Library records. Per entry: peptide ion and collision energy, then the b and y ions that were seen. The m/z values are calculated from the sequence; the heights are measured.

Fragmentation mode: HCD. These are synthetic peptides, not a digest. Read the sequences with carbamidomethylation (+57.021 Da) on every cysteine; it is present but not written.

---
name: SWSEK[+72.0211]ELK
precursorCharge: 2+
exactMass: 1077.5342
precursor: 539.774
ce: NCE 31
mz_values: [147.113, 260.197, 274.119, 359.703, 361.151, 389.239, 403.219, 496.258, 589.356, 690.309, 718.398, 805.430, 991.509]
intensity_values: [11, 9, 36, 1, 3, 6, 1, 3, 13, 1, 9, 100, 2]
label: ["y1", "y2", "b2", "y5²⁺", "b3", "y3", "y6²⁺", "y7²⁺", "y4", "b5", "y5", "y6", "y7"]

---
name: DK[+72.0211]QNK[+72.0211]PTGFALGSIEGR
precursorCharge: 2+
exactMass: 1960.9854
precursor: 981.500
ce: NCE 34
mz_values: [175.119, 232.140, 316.150, 361.183, 444.209, 474.267, 558.252, 561.299, 602.820, 618.321, 702.878, 731.405, 758.368, 802.442, 949.510, 1006.532, 1107.579, 1204.632, 1404.748, 1518.791, 1646.850]
intensity_values: [8, 8, 17, 6, 9, 3, 7, 4, 1, 13, 2, 9, 17, 12, 4, 7, 4, 100, 9, 10, 3]
label: ["y1", "y2", "b2", "y3", "b3", "y4", "b4", "y5", "y12²⁺", "y6", "y13²⁺", "y7", "b5", "y8", "y9", "y10", "y11", "y12", "y13", "y14", "y15"]

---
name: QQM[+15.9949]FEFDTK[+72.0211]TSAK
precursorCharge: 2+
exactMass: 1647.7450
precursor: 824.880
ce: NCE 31
mz_values: [147.113, 218.150, 257.124, 305.182, 404.160, 406.230, 606.346, 680.271, 707.393, 760.851, 822.420, 969.489, 1098.531, 1245.600, 1392.635]
intensity_values: [100, 20, 38, 29, 8, 41, 18, 6, 42, 8, 32, 45, 30, 18, 17]
label: ["y1", "y2", "b2", "y3", "b3", "y4", "y5", "b5", "y6", "y12²⁺", "y7", "y8", "y9", "y10", "y11"]

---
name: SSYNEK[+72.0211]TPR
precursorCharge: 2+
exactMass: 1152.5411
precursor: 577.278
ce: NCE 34
mz_values: [175.071, 175.119, 272.172, 338.135, 373.219, 408.714, 490.246, 573.336, 581.220, 702.378, 816.421, 979.484, 1066.516]
intensity_values: [5, 29, 37, 1, 18, 2, 100, 31, 2, 28, 57, 22, 2]
label: ["b2", "y1", "y2", "b3", "y3", "y6²⁺", "y7²⁺", "y4", "b5", "y5", "y6", "y7", "y8"]

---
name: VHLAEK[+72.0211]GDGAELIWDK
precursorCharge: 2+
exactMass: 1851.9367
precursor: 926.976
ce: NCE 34
mz_values: [147.113, 237.135, 262.140, 350.219, 421.256, 448.219, 550.298, 561.303, 590.286, 674.387, 750.414, 803.430, 874.467, 877.441, 922.463, 931.488, 979.484, 1050.521, 1103.537, 1179.564, 1292.648, 1303.653, 1405.732, 1432.695, 1503.733, 1616.817]
intensity_values: [24, 100, 23, 52, 10, 39, 8, 17, 4, 11, 13, 7, 9, 5, 6, 10, 5, 11, 11, 21, 11, 6, 5, 5, 13, 7]
label: ["y1", "b2", "y2", "b3", "b4", "y3", "b5", "y4", "b11²⁺", "y5", "b6", "y6", "y7", "y15²⁺", "b8", "y8", "b9", "b10", "y10", "b11", "b12", "y11", "b13", "y12", "y13", "y14"]

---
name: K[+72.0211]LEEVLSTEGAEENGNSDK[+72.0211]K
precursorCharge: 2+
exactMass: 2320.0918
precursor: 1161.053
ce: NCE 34
mz_values: [147.113, 314.207, 347.229, 443.250, 462.256, 549.288, 572.293, 663.331, 671.361, 720.352, 784.445, 834.395, 963.438, 1092.480, 1163.517, 1220.539, 1349.582, 1450.629, 1537.661, 1650.745]
intensity_values: [8, 100, 74, 99, 16, 34, 68, 17, 31, 38, 18, 41, 28, 31, 20, 49, 26, 35, 54, 33]
label: ["y1", "b2", "y2", "b3", "y3", "y4", "b4", "y5", "b5", "y6", "b6", "y7", "y8", "y9", "y10", "y11", "y12", "y13", "y14", "y15"]